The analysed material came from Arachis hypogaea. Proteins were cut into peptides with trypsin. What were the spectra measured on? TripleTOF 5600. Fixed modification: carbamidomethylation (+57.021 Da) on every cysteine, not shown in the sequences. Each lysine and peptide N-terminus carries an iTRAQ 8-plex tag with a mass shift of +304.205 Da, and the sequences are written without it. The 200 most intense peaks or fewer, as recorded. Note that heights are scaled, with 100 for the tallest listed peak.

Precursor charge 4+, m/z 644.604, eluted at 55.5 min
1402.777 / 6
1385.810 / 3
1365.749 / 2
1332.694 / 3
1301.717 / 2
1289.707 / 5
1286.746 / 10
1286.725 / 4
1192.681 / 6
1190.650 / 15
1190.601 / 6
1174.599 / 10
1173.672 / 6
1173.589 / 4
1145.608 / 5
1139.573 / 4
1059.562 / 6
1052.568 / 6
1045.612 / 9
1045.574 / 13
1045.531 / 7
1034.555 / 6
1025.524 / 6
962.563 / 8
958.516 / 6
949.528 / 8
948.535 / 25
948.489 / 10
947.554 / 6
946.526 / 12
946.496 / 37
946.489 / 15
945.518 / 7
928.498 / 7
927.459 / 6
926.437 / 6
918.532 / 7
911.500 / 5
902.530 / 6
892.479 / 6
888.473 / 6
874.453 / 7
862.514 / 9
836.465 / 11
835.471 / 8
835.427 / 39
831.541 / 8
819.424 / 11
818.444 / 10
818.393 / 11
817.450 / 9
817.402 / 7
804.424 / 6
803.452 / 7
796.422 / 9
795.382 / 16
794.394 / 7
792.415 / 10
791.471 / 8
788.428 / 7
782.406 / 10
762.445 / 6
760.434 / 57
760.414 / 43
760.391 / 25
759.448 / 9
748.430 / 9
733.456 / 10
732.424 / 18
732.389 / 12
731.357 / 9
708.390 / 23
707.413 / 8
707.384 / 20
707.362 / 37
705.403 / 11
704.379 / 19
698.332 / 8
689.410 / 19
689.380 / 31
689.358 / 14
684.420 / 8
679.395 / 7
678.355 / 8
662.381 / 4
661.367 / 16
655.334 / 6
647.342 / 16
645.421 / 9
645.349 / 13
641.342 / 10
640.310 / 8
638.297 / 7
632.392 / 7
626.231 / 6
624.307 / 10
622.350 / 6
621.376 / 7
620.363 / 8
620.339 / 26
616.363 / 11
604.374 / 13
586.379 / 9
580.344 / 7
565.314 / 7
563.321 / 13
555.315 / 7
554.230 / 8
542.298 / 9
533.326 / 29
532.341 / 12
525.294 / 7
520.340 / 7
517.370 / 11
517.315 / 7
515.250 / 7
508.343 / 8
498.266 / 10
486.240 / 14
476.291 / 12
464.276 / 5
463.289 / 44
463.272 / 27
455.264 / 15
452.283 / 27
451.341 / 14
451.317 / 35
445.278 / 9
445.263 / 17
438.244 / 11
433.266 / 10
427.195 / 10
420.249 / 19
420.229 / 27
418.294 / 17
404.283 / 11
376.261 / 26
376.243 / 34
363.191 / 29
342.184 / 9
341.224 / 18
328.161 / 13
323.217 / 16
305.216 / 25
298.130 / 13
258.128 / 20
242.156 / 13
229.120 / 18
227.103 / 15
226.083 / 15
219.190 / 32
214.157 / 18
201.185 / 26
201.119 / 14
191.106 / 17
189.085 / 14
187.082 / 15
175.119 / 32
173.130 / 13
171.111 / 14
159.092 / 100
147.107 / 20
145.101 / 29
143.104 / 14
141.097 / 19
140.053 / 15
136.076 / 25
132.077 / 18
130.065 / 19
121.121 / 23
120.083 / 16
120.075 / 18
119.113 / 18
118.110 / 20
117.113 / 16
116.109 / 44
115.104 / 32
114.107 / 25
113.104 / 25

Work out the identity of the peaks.
159.092	imm W
463.289	b2
116.109	tag reporter
760.414	b5
835.427	y8
946.496	b6
707.362	y7
376.243	b1
115.104	tag reporter
175.119	y1
689.380	b4
620.339	y6
113.104	tag reporter
114.107	tag reporter
305.216	intact tag
121.121	tag reporter
118.110	tag reporter
119.113	tag reporter
732.424	a5
117.113	tag reporter
455.264	int QLVN
486.240	int EAWV
689.358	y7-H2O
1045.574	b7
563.321	y5
532.341	a3
476.291	y4
818.393	y8-NH3
445.278	b2-H2O
928.498	b6-H2O
1402.777	y13
1059.562	y10-NH3
1190.601	y11
1289.707	y12
1173.589	y11-NH3
1286.725	b9

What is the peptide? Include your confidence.
1. ASPEAWVQLVNQLQSGSLSTR: 99%

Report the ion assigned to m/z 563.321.
The ion observed at m/z 563.321 is y5. It represents the last 5 residues (SLSTR), charge 1+.

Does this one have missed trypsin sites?
None.